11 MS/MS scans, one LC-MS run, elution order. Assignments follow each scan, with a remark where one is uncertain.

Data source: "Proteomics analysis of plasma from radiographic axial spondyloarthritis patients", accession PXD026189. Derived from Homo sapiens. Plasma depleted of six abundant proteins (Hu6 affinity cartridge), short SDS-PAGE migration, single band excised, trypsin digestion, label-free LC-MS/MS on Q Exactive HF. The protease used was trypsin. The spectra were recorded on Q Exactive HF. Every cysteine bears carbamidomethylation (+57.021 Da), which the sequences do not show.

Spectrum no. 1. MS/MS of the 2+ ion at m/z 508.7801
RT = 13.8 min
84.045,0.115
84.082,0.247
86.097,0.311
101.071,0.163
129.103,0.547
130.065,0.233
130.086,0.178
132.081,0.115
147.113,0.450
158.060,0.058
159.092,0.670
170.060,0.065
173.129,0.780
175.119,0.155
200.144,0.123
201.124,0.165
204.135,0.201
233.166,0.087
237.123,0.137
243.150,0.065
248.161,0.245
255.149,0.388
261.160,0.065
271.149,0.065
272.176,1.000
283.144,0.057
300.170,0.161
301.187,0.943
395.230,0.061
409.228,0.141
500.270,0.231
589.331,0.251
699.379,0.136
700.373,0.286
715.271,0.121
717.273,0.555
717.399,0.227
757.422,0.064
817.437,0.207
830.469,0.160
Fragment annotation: 147.113 (y1 +K), 589.331 (y5), 830.469 (y7 +LQ), 300.170 (b2 +WL), 129.103 (y1-H2O), 130.086 (y1-NH3), 699.379 (y6-H2O), 272.176 (a2), 500.270 (parent-NH3++), 84.045 (Imm-Q-NH3), 84.082 (Imm-K-NH3), 86.097 (Imm-L/I), 101.071 (Imm-Q), 159.092 (Imm-W)
Proposed sequence: WLQAQKDK (0.99)
Explained intensity: 45%
Backbone bonds with an ion: 4 of 7
Protein: Leucine-rich alpha-2-glycoprotein (LRG1, P02750)

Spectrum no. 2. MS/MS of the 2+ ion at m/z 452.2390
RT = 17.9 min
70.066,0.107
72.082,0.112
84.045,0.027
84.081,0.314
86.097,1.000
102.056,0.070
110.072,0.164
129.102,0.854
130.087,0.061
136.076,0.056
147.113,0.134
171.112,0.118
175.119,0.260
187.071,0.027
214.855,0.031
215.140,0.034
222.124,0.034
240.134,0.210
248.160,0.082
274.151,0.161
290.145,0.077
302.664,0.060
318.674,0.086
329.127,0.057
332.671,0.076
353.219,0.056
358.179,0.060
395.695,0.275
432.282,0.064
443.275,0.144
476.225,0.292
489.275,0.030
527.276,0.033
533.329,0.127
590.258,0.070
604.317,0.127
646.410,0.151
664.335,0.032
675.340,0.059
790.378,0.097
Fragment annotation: 175.119 (y1 +R), 290.145 (y2 +D), 476.225 (y3 +W), 604.317 (y4 +K), 302.664 (y4++), 790.378 (y6 +GE), 395.695 (y6++), 171.112 (b2 +IG), 358.179 (y5-H2O++), 187.071 (internal GE), 84.045 (Imm-E-H2O), 84.081 (Imm-K-NH3), 86.097 (Imm-L/I), 102.056 (Imm-E)
Proposed sequence: IGEKWDR (0.99)
Explained intensity: 48%
Backbone bonds with an ion: 6 of 6
Protein: Fibronectin (FN1, P02751)

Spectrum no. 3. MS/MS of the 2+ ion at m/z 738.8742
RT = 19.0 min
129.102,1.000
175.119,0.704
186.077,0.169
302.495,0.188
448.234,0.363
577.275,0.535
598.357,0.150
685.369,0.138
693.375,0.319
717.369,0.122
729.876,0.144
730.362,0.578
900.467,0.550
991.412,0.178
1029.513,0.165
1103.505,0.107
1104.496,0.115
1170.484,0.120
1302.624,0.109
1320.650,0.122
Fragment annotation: 175.119 (y1 +R), 448.234 (y3 +LC), 577.275 (y4 +E), 900.467 (b7), 1029.513 (b8 +E), 1302.624 (b10 +LC), 991.412 (y7-NH3), 1103.505 (y8-H2O), 1104.496 (y8-NH3), 729.876 (parent-H2O++), 730.362 (parent-NH3++)
Proposed sequence: LNKLCRDELCR (0.90)
Explained intensity: 60%
Backbone bonds with an ion: 3 of 10
Protein: Complement C3 (C3, P01024)

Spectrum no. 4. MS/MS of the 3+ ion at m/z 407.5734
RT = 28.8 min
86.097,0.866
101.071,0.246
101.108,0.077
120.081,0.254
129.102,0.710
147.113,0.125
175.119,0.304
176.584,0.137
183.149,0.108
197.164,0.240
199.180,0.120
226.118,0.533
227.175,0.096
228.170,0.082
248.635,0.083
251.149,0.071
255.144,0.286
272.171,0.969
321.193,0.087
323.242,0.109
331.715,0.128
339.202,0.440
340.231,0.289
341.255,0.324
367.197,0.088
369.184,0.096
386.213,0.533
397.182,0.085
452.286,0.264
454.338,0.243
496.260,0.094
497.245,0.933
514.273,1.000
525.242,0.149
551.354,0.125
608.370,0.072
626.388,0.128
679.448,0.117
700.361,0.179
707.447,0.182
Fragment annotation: 147.113 (y1 +K), 228.170 (b2 +KV), 341.255 (b3 +L), 454.338 (b4 +L), 129.102 (y1-H2O), 323.242 (b3-H2O), 321.193 (b6-NH3++), 101.108 (a1), 86.097 (Imm-L/I)
Proposed sequence: KVLLM[+15.9949]GKSGSGK (0.90)
Explained intensity: 24%
Backbone bonds with an ion: 4 of 11

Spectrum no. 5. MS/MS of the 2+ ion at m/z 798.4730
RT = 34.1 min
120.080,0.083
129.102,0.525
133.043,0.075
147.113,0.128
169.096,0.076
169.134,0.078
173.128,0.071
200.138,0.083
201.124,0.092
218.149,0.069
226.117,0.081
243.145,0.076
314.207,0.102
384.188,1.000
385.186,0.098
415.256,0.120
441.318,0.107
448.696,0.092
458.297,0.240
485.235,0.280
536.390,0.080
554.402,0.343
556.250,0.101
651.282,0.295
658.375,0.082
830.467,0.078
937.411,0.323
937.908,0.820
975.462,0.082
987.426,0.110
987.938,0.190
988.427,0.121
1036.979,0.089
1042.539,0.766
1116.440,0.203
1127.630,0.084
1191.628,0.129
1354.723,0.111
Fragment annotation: 147.113 (y1 +K), 218.149 (y2 +A), 658.375 (y6), 830.467 (y8 +AT), 1042.539 (y10 +PD), 441.318 (b4), 554.402 (b5 +L), 129.102 (y1-H2O), 200.138 (y2-H2O), 201.124 (y2-NH3), 314.207 (y3-NH3), 536.390 (b5-H2O)
Proposed sequence: LKAKLPDATPTELAK (0.90)
Explained intensity: 33%
Backbone bonds with an ion: 6 of 14
Protein: Vitamin D-binding protein (GC, P02774)

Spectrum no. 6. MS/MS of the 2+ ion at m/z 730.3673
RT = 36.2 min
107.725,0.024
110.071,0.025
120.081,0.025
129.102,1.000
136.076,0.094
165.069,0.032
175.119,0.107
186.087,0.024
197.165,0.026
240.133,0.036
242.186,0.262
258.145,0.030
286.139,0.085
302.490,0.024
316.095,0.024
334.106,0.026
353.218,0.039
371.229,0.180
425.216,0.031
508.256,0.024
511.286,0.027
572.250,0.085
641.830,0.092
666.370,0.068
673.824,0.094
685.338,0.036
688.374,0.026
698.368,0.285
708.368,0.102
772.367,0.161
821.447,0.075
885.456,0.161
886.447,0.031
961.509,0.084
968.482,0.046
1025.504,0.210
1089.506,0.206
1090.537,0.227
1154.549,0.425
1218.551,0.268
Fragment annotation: 175.119 (y1 +R), 425.216 (y3 +SY), 572.250 (y4 +M[+15.9949]), 685.338 (y5 +I), 772.367 (y6 +S), 885.456 (y7 +L), 1089.506 (y9 +GM[+15.9949]), 1218.551 (y10 +E), 673.824 (y11++ +K), 242.186 (b2 +LK), 371.229 (b3 +E), 688.374 (b6 +GM[+15.9949]L), 708.368 (y6-CH4SO), 821.447 (y7-CH4SO), 968.482 (y8-CH4SO), 1025.504 (y9-CH4SO), 1154.549 (y10-CH4SO), 641.830 (y11-CH4SO++), 353.218 (b3-H2O), 511.286 (b5-CH4SO), 698.368 (parent-CH4SO++), 316.095 (internal EGM[+15.9949]-H2O), 334.106 (internal EGM[+15.9949]), 136.076 (Imm-Y)
Proposed sequence: LKEGM[+15.9949]LSIM[+15.9949]SYR (0.99)
Explained intensity: 63%
Backbone bonds with an ion: 9 of 11
Protein: Complement C5 (C5, P01031)

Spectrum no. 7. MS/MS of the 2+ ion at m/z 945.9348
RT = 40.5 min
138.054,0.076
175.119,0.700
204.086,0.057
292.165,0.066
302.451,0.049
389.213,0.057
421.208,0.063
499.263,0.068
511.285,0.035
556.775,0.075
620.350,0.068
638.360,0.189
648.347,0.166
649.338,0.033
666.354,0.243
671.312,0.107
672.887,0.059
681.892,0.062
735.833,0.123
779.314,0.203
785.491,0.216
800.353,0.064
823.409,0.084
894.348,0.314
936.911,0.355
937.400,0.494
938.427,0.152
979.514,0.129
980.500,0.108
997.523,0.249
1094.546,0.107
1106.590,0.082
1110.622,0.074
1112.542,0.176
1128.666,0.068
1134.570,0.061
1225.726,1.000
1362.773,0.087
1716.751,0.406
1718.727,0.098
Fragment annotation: 175.119 (y1 +R), 389.213 (y3 +VD), 997.523 (y8), 499.263 (y8++), 1112.542 (y9 +D), 556.775 (y9++), 671.312 (y11++ +ND), 735.833 (y12++ +E), 800.353 (y13++ +E), 292.165 (b2 +YK), 421.208 (b3 +E), 779.314 (b6 +END), 894.348 (b7 +D), 1716.751 (b14), 979.514 (y8-H2O), 980.500 (y8-NH3), 1094.546 (y9-H2O)
Proposed sequence: YKEENDDFASFRVDR (0.99)
Explained intensity: 44%
Backbone bonds with an ion: 7 of 14
Protein: Histidine-rich glycoprotein (HRG, P04196)

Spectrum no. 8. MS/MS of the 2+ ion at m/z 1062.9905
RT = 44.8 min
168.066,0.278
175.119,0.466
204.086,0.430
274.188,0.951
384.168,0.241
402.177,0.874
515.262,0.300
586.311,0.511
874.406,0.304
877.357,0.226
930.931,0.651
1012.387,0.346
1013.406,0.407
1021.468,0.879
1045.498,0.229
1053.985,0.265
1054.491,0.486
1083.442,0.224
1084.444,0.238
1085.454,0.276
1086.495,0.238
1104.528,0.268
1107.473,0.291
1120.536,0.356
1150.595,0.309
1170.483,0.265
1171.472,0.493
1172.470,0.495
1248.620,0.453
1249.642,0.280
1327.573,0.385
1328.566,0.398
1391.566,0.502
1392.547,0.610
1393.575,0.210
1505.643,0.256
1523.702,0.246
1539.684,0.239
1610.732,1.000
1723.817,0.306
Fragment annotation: 175.119 (y1 +R), 586.311 (y4 +PWQ), 874.406 (y6 +CQ), 1021.468 (y7 +F), 1120.536 (y8 +V), 1248.620 (y9 +K), 1523.702 (y11 +CD), 1610.732 (y12 +S), 1723.817 (y13 +L), 930.931 (y14++ +H), 402.177 (b3 +YTH), 515.262 (b4 +L), 877.357 (b7 +SCD), 1104.528 (b9 +KV), 1539.684 (b12 +FCQ), 384.168 (b3-H2O), 1086.495 (b9-H2O), 1053.985 (parent-H2O++), 1054.491 (parent-NH3++)
Proposed sequence: YTHLSCDKVFCQPWQR (0.99)
Explained intensity: 51%
Backbone bonds with an ion: 10 of 15
Protein: Complement factor I (CFI, P05156)

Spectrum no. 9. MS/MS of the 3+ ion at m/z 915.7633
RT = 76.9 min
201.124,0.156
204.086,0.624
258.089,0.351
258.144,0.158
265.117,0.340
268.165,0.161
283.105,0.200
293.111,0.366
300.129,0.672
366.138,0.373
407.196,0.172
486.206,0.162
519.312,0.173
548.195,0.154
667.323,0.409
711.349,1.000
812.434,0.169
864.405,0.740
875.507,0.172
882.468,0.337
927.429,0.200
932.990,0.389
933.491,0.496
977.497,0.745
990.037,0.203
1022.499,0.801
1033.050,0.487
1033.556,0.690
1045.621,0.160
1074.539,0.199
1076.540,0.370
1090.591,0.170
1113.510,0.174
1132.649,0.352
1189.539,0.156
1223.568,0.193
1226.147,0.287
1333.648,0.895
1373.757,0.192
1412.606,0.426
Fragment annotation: 407.196 (y3 +MEK), 864.405 (y7), 977.497 (y8 +I), 1333.648 (y11 +PCV), 667.323 (y11++), 1022.499 (y17++), 1223.568 (y20++ +WSE), 300.129 (b3 +NGQ), 486.206 (b4 +W), 1412.606 (b12), 1113.510 (b19++), 258.144 (y2-H2O), 283.105 (b3-NH3), 711.349 (internal PPKCLD)
Proposed sequence: NGQWSEPPKCLDPCVISQEIMEK (0.90)
Explained intensity: 47%
Backbone bonds with an ion: 8 of 22
Protein: Complement factor H-related protein 2 (CFHR2, P36980)

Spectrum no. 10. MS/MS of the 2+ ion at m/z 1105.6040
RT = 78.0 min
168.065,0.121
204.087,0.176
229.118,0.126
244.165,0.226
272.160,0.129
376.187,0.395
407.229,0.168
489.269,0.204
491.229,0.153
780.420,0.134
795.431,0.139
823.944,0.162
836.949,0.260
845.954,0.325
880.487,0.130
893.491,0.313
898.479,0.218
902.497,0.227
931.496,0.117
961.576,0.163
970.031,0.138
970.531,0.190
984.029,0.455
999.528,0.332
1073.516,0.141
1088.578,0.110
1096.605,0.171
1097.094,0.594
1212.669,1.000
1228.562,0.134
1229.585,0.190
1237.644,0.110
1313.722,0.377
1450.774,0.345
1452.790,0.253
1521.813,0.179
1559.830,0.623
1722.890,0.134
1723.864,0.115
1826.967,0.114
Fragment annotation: 244.165 (y2 +PK), 407.229 (y3 +Y), 1452.790 (b15), 795.431 (b16++ +H), 845.954 (b17++ +T), 902.497 (b18++ +I), 984.029 (b19++ +Y), 836.949 (b17-H2O++), 893.491 (b18-H2O++), 1097.094 (parent-NH3++)
Proposed sequence: GGGALLGDRWILTAAHTIYPK (0.45); else GGGALLGDRWILTAAHTLYPK (0.45)
I/L variants: identical fragment masses.

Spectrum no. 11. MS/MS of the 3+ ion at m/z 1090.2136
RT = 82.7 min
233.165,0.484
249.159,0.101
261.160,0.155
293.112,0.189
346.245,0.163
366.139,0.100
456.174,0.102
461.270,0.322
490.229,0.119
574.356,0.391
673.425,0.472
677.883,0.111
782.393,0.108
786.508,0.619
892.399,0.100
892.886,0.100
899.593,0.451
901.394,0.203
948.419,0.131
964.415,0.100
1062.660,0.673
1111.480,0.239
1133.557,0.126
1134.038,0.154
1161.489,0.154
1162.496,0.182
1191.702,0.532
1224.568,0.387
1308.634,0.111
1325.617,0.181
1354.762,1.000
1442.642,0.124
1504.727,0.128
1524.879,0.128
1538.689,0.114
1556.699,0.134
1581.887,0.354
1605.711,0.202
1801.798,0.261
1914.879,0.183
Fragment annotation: 346.245 (y3 +KAK), 461.270 (y4 +D), 574.356 (y5 +I), 673.425 (y6 +V), 786.508 (y7 +L), 899.593 (y8 +I), 1062.660 (y9 +Y), 1191.702 (y10 +E), 1354.762 (y11 +Y), 677.883 (y11++), 1524.879 (y13 +GI), 1581.887 (y14 +G), 1504.727 (y27++), 261.160 (b2 +FI), 490.229 (b4 +ND), 948.419 (b8), 1111.480 (b9 +Y), 1224.568 (b10 +I), 1325.617 (b11 +T), 1556.699 (b14 +SGS), 1801.798 (b17 +MGG), 901.394 (b17++), 1914.879 (b18 +I), 1538.689 (b14-H2O), 892.399 (b17-H2O++), 892.886 (b17-NH3++), 233.165 (a2), 293.112 (internal YE), 456.174 (internal YEY)
Proposed sequence: FINDYGTHYITSGSMGGIYEYILVIDKAK (0.99)
Explained intensity: 85%
Backbone bonds with an ion: 19 of 28
Protein: Complement component C8 alpha chain (C8A, P07357)